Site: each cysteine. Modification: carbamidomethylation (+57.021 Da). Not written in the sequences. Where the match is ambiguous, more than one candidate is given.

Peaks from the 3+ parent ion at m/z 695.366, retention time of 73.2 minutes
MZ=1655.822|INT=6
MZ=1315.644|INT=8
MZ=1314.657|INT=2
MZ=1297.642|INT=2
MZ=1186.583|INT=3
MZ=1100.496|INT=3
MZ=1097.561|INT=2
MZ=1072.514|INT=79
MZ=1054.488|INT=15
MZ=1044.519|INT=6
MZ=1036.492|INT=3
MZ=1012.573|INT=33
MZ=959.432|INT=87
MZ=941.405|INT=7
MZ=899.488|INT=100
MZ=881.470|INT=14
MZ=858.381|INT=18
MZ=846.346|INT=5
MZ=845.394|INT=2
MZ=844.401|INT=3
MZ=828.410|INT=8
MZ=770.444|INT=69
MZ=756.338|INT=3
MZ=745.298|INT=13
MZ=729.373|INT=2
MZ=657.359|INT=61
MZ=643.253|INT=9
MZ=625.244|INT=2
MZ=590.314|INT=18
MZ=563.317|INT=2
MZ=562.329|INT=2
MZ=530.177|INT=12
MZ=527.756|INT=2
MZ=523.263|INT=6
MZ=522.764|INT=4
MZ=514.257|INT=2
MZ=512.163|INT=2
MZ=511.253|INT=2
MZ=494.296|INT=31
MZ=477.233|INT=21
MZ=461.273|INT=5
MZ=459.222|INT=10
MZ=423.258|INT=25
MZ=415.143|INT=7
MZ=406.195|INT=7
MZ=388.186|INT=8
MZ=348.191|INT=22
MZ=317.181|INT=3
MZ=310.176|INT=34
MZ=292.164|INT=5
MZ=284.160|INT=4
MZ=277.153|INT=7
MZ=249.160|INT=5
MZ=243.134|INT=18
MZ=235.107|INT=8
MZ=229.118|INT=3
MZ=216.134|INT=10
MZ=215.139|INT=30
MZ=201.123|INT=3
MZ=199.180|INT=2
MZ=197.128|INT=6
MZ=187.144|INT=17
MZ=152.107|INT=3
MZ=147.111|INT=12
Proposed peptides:
1) LTSKPSN(+0.98)DDLLEIYALYK (95%)
Mods: deamidation on N7
Elemental formula: C95H150N20O32
Explained intensity: 82%
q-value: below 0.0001
Protein: ACB domain-containing protein (SMACR_01001, A0A8S8ZKQ8)
Protein positions: 15-32
Taxon: Sordaria macrospora
Explained peaks: y7 at 899.488 | b9 at 959.432 | b10 at 1072.514 | y6 at 770.444 | y5 at 657.359 | y2 at 310.176 | y8 at 1012.573 | y4 at 494.296 | b2 at 215.139 | y3 at 423.258 | int(IYA) at 348.191 | int(EIYA) at 477.233 | int(LE) at 243.134 | a2 at 187.144 | y7-H2O at 881.470 | y1 at 147.111 | int(SK) at 216.134 | int(PSN(+0.98)DDL) at 643.253 | int(YA) at 235.107 | int(EIY-H2O) at 388.186 | int(PSN(+0.98)D) at 415.143 | int(IY) at 277.153 | int(EIY) at 406.195 | b2-H2O at 197.128 | a10 at 1044.519 | y2-H2O at 292.164 | int(IY-CO) at 249.160 | int(IYAL) at 461.273 | b3-H2O at 284.160 | b8 at 844.401 | int(DL-CO) at 201.123 | int(TSK) at 317.181 | int(DL) at 229.118 | int(YALY) at 511.253 | b7 at 729.373 | b12 at 1314.657 | b10-H2O 2+ at 527.756

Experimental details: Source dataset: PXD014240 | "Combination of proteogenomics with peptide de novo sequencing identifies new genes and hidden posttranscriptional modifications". In terms of species, the sample is from Sordaria macrospora. Sample conditions: strain: R19027 (wild type); genotype: wild type; genome: PRJNA391581; material: mycelium; time: 7 days; medium: BMM liquid medium; method: trypsin digestion, pH 8. The protease here was trypsin.